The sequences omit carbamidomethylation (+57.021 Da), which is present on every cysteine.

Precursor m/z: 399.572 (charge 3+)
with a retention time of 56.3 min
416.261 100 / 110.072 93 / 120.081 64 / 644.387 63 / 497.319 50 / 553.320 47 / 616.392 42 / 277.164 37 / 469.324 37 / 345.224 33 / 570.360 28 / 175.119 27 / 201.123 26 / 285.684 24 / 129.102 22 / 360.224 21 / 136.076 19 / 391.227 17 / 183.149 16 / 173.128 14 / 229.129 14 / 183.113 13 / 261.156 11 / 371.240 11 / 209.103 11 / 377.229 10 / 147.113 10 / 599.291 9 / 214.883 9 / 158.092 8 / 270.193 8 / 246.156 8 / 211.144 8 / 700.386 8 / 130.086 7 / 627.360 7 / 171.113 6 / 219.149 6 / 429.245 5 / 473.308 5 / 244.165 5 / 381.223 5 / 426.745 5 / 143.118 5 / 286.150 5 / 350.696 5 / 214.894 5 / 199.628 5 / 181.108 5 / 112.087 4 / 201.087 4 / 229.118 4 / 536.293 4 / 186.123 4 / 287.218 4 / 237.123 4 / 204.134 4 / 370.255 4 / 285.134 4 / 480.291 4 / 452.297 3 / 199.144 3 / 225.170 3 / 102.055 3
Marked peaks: 175.119 [y1] | 246.156 [y2] | 345.224 [y3] | 416.261 [y4] | 553.320 [y5] | 277.164 [y5++] | 700.386 [y6] | 350.696 [y6++] | 270.193 [b2] | 199.628 [b3++] | 497.319 [b4] | 644.387 [b5] | 391.227 [b6++] | 426.745 [b7++] | 158.092 [y1-NH3] | 229.129 [y2-NH3] | 536.293 [y5-NH3] | 381.223 [b3-NH3] | 480.291 [b4-NH3] | 627.360 [b5-NH3] | 370.255 [a3] | 469.324 [a4] | 616.392 [a5] | 143.118 [internal AV-CO] | 171.113 [internal AV] | 181.108 [internal HA-CO] | 209.103 [internal HA] | 285.134 [internal FH] | 110.072 [imm. H] | 112.087 [imm. R-NH3] | 120.081 [imm. F]
Hits:
  RLQVFHAVAR: very strong, 99%
PTMs: none | Formula: C54H89N19O12 | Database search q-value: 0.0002 | Precursor neutral mass: 1195.694 Da | Residues whose order the peaks leave open: R1-L2

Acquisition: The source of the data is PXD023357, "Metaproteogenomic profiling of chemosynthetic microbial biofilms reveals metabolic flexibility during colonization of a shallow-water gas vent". Conditions of this sample: organism: microbial mat metagenome (Epsilon- and Gammaproteobacteria); material: filamentous microbial biofilm; setting: shallow-water marine gas vent, about 3 m depth; extract: total protein, Laemmli buffer and urea, in-gel trypsin digest; method: label-free nanoLC-MS/MS, C18, Q Exactive HF, data-dependent acquisition. Protein cleavage by trypsin.